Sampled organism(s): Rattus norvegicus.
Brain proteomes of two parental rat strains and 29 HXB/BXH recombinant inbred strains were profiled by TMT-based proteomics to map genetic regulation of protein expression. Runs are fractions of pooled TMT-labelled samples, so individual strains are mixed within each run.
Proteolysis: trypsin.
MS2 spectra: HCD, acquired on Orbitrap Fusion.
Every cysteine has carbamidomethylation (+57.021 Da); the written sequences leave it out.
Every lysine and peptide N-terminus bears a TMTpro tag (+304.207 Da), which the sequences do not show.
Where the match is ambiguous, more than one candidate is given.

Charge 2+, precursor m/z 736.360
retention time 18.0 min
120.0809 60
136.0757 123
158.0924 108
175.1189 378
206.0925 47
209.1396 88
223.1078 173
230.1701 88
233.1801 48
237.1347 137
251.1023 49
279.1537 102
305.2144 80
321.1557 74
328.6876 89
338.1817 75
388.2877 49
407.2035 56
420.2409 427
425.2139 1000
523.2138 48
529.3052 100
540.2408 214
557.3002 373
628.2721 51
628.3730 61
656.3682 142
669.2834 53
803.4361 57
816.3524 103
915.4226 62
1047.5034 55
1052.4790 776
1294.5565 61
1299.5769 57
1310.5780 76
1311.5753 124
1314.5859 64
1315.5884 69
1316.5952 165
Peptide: DHVFEDSYR
Match probability: 99%
Monoisotopic mass: 1470.7064 Da
Matched intensity: 82%
Cleavages seen: 8 of 8
Precursor neutral mass: 1470.705 Da
Residues whose order the peaks leave open: none
Annotated peaks: 175.1189 is y1 +R, 338.1817 is y2 +Y, 425.2139 is y3 +S, 540.2408 is y4 +D, 669.2834 is y5 +E, 816.3524 is y6 +F, 915.4226 is y7 +V, 1052.4790 is y8 +H, 420.2409 is b1 +D, 557.3002 is b2 +H, 656.3682 is b3 +V, 803.4361 is b4 +F, 1047.5034 is b6 +ED, 158.0924 is y1-NH3, 321.1557 is y2-NH3, 407.2035 is y3-H2O, 523.2138 is y4-NH3, 529.3052 is a2, 628.3730 is a3, 209.1396 is int. HV-CO, 223.1078 is int. SY-CO, 237.1347 is int. HV, 251.1023 is int. SY, 120.0809 is immonium F, 136.0757 is immonium Y, 305.2144 is intact tag